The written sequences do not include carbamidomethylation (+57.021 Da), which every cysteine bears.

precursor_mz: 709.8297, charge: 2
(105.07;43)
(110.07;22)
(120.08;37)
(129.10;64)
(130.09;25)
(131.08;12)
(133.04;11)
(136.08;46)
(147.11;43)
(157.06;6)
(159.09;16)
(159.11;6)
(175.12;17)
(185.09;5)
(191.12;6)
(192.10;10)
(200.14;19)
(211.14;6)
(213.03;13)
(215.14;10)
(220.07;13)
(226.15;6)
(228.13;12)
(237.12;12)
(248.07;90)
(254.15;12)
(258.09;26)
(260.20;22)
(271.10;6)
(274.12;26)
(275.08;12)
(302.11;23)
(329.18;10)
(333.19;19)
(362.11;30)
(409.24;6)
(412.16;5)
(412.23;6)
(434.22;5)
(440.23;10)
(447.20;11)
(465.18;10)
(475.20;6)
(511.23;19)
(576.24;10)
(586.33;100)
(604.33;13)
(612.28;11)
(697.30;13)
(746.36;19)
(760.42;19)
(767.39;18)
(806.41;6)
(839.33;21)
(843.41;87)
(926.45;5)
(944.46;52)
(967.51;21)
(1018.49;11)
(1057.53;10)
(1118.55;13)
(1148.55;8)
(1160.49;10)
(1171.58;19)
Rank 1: SCNITPCPGVWK, 99%
Mods: only the fixed ones; Molecular formula: C61H95N17O18S2; Precursor mass error: -2.4 ppm; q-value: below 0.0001; Observed mass: 1417.645 Da
Peak annotations:
(105.07;43) [?]
(110.07;22) [?]
(120.08;37) [?]
(129.10;64) [y1-H2O]
(130.09;25) [y1-NH3]
(131.08;12) [?]
(133.04;11) [imm. C(cam)]
(136.08;46) [?]
(147.11;43) [y1]
(157.06;6) [?]
(159.09;16) [imm. W]
(159.11;6) [?]
(175.12;17) [?]
(185.09;5) [?]
(191.12;6) [?]
(192.10;10) [?]
(200.14;19) [int(NI-CO)]
(211.14;6) [?]
(213.03;13) [?]
(215.14;10) [int(IT)]
(220.07;13) [a2]
(226.15;6) [?]
(228.13;12) [int(NI)]
(237.12;12) [?]
(248.07;90) [b2]
(254.15;12) [int(PGV)]
(258.09;26) [int(PC)]
(260.20;22) [?]
(271.10;6) [?]
(274.12;26) [?]
(275.08;12) [int(CN)]
(302.11;23) [?]
(329.18;10) [int(NIT)]
(333.19;19) [y2]
(362.11;30) [b3]
(409.24;6) [?]
(412.16;5) [int(PCPG)]
(412.23;6) [?]
(434.22;5) [?]
(440.23;10) [int(PGVW)]
(447.20;11) [a4]
(465.18;10) [?]
(475.20;6) [b4]
(511.23;19) [int(PCPGV)]
(576.24;10) [b5]
(586.33;100) [y5]
(604.33;13) [?]
(612.28;11) [?]
(697.30;13) [?]
(746.36;19) [y6]
(760.42;19) [?]
(767.39;18) [?]
(806.41;6) [?]
(839.33;21) [?]
(843.41;87) [y7]
(926.45;5) [y8-H2O]
(944.46;52) [y8]
(967.51;21) [?]
(1018.49;11) [?]
(1057.53;10) [?]
(1118.55;13) [?]
(1148.55;8) [?]
(1160.49;10) [?]
(1171.58;19) [y10]

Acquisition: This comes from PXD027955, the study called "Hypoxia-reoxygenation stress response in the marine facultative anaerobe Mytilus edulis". Origin (species): Mytilus edulis. Experimental condition: material: digestive gland mitochondria; extract: phosphoprotein enrichment; treatment: hypoxia-reoxygenation (10 min anoxia, 15 min reoxygenation). Cleavage enzyme: trypsin. MS instrument: Q Exactive.